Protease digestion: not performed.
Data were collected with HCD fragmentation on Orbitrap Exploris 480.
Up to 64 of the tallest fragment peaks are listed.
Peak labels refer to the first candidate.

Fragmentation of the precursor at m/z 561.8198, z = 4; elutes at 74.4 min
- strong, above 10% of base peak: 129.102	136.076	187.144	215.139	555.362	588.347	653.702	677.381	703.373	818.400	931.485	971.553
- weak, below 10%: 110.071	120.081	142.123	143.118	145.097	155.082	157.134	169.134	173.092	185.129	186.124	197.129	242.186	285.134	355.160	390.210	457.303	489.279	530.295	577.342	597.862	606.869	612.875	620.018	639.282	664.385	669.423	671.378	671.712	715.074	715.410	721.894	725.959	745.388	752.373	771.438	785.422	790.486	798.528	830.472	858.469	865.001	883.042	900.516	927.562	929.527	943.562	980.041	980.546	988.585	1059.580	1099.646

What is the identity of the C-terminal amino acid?
Arginine (R).

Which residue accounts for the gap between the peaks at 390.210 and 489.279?
The distance between the peaks is 99.069, which fits the residue mass of valine (V), 99.068.

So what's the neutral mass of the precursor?
Using (m/z − 1.00728) × 4, the mass is 2243.250 Da.

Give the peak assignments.
187.144: a2
677.381: y18+++
818.400: y7
931.485: y8
215.139: b2
703.373: y6
653.702: y17+++
588.347: y5
489.279: y4
929.527: y16++
1059.580: y9
530.295: y9++
715.410: y19+++ iso1
390.210: y3
173.092: int(AT)
865.001: y15++
145.097: int(AT-CO)
242.186: int(LK)
980.546: y17++ iso1
715.074: y19+++
157.134: int(LA-CO)
620.018: y16+++
980.041: y17++
185.129: int(LA)
197.129: b2-H2O
155.082: int(AT-H2O)

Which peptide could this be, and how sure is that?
{"TLATETVRSILKIDDVVNTR": "secure, 99%"}

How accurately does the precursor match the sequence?
By calculation the m/z is 561.8194, which means an error of +0.7 ppm.

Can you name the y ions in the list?
y3, y4, y5, y6, y7, y8, y9, y15, y16, y17, y18 and y19.

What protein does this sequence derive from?
T-complex protein 1 subunit delta (CCT4, P50991, Homo sapiens), residues 520 to 539.